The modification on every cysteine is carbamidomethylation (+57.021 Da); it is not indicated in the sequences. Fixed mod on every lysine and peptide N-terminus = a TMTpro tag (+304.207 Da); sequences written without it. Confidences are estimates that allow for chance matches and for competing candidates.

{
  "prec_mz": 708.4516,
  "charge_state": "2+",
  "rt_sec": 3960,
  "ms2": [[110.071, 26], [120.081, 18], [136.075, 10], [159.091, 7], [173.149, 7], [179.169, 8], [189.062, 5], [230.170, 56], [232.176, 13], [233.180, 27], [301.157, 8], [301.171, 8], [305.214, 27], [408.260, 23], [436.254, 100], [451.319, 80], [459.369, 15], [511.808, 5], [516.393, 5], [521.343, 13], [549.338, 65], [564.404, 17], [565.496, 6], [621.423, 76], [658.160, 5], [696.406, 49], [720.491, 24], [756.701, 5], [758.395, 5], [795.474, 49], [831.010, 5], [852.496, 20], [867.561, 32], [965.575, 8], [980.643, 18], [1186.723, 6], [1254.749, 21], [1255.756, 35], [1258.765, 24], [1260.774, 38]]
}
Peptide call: MIFVGIK
Probability: 99%
Molecular formula: C55[13C]14H116N10[15N]4O14S
Calculated mass: 1414.8867 Da
Precursor error: +1.4 ppm
Share of listed intensity explained: 64%
Protein match: Cytochrome c (CYCS, P99999)
Observed mass: 1414.889 Da
Order taken from the database: none
Fragment ions: 436.254 is b1 | 451.319 is y1 | 621.423 is y3 | 549.338 is b2 | 795.474 is b4 | 696.406 is b3 | 867.561 is y5 | 305.214 is tag ion | 720.491 is y4 | 408.260 is a1 | 852.496 is b5 | 120.081 is immonium F | 980.643 is y6 | 564.404 is y2 | 521.343 is a2 | 965.575 is b6

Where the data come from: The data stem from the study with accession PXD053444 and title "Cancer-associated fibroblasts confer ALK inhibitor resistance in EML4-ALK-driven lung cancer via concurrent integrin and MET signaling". The sample was obtained from Homo sapiens. Urea lysis, reduction/alkylation, Lys-C digestion, TMTpro 16-plex labelling, pooling, high-pH reversed-phase fractionation into 24 concatenated fractions; nanoLC C18 120-min gradient, Q Exactive HF-X, top-20 DDA. Sample conditions: run type: fraction series; extract: whole proteome (no phospho-enrichment); tmt channels: vehicle (DMSO) or ALK inhibitor (AL1), monoculture or coculture with fibroblasts, 4 replicates each; fraction: 11. Note that fragmentation was by HCD.